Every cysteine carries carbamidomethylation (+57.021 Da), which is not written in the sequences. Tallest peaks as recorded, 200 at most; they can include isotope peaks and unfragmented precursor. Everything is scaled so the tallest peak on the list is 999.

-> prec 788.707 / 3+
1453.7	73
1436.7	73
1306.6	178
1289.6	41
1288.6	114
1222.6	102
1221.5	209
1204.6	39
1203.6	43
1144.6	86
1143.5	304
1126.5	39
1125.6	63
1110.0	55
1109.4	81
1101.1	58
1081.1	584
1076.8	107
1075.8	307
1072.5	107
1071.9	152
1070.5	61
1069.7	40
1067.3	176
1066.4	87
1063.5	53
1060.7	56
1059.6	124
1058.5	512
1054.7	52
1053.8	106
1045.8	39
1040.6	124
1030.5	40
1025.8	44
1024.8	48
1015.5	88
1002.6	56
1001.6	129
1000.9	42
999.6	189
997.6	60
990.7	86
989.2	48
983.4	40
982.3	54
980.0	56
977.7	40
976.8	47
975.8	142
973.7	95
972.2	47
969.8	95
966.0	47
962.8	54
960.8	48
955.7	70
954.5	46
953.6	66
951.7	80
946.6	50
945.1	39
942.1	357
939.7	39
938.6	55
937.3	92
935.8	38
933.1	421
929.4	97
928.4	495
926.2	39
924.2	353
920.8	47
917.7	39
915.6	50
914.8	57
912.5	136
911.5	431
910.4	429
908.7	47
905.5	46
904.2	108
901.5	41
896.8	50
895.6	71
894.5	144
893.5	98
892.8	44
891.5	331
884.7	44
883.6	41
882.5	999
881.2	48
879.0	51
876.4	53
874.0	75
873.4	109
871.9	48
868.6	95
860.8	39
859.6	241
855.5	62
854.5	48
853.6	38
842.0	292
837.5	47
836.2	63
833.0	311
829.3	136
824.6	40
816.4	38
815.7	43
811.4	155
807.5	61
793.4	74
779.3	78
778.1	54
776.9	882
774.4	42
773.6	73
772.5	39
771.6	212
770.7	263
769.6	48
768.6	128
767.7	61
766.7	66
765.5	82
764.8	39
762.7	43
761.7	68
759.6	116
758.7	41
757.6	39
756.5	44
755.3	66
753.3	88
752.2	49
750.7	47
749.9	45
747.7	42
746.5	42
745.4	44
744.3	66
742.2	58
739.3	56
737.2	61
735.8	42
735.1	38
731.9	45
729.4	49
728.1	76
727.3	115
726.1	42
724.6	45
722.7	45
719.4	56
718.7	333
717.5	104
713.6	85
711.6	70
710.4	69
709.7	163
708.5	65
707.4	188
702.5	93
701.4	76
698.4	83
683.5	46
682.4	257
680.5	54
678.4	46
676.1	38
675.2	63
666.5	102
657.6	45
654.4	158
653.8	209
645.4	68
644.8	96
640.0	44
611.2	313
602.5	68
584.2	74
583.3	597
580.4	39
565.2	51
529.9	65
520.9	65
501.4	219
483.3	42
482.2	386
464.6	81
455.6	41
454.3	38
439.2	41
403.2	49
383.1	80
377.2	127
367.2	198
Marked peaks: 367.2 = y3; 482.2 = y4; 483.3 = y4 M+1; 583.3 = y5; 584.2 = y5 M+1; 611.2 = y10^2 or b5-H2O; 644.8 = b11-H2O^2; 653.8 = b11^2; 666.5 = y11-H2O^2; 682.4 = y6; 683.5 = y6 M+1; 718.7 = y12^2; 727.3 = b12^2; 768.6 = y13^2; 811.4 = b7-H2O; 829.3 = b7; 833.0 = b14-H2O^2; 842.0 = b14^2; 868.6 = y15^2; 882.5 = b15-H2O^2; 891.5 = b15^2; 910.4 = b8-H2O; 911.5 = y8; 912.5 = y8 M+1; 928.4 = b8; 929.4 = b8 M+1; 933.1 = y16^2; 942.1 = b16^2; 999.6 = b17^2; 1015.5 = b9; 1058.5 = y9; 1059.6 = y9 M+1; 1081.1 = b18^2; 1143.5 = b10; 1144.6 = b10 M+1; 1221.5 = y10; 1222.6 = y10 M+1; 1306.6 = b11; 1453.7 = b12
Proposed peptide: E(+14.02)PCVESLVSQYFQTVTDYGK
Confidence: 0.85
Alternatives: anything else, 0.15
Modified residues: methylation on E1
Monoisotopic mass: 2363.0991 Da

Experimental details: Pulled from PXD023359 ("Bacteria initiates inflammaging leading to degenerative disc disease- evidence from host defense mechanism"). The sample was prepared from Homo sapiens. Sample details: clinical group: degenerated disc. Peptides were generated by digestion with trypsin. Instrument: LTQ Orbitrap Velos (fragmentation by CID). Low-resolution MS/MS; allow 0.5 m/z on fragment masses.